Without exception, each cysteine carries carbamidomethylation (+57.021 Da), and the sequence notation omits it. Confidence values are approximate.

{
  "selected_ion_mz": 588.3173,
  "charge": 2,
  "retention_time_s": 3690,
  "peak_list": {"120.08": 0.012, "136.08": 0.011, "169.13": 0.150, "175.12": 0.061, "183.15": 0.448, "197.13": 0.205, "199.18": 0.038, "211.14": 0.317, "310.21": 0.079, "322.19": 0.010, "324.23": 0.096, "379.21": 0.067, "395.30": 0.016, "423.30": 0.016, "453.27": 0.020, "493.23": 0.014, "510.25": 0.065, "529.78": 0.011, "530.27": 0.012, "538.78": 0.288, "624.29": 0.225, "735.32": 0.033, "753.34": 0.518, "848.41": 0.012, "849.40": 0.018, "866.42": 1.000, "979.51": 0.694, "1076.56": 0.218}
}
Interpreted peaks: Imm-F = 120.08, a2 = 169.13, y1 = 175.12, internal-PL-CO = 183.15, b2 = 197.13, internal-PL = 211.14, b3 = 310.21, y2 = 322.19, internal-PLL = 324.23, y3 = 379.21, a4 = 395.30, b4 = 423.30, internal-PLLE = 453.27, y4-NH3 = 493.23, y4 = 510.25, y9-H2O^2 = 529.78, y9-NH3^2 = 530.27, y9^2 = 538.78, y5 = 624.29, y6-H2O = 735.32, y6 = 753.34, y7-H2O = 848.41, y7-NH3 = 849.40, y7 = 866.42, y8 = 979.51, y9 = 1076.56
Assignment: VPLLENMGFR
Confidence: high, 99%
Theoretical neutral mass: 1174.6169 Da; Precursor mass error: +2.7 ppm; Share of listed intensity explained: 99%; Backbone bonds with an ion: 9 of 9; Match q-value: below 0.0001; From protein: Uncharacterized protein (BruAb1_1798, Q57B70); Order taken from the database: none

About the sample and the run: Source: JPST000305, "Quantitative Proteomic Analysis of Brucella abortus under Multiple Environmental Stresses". The sample under study is from Brucella abortus. Recorded for this sample: strain: 104-M; material: cells. Protease used: trypsin. Acquisition was done on Q Exactive.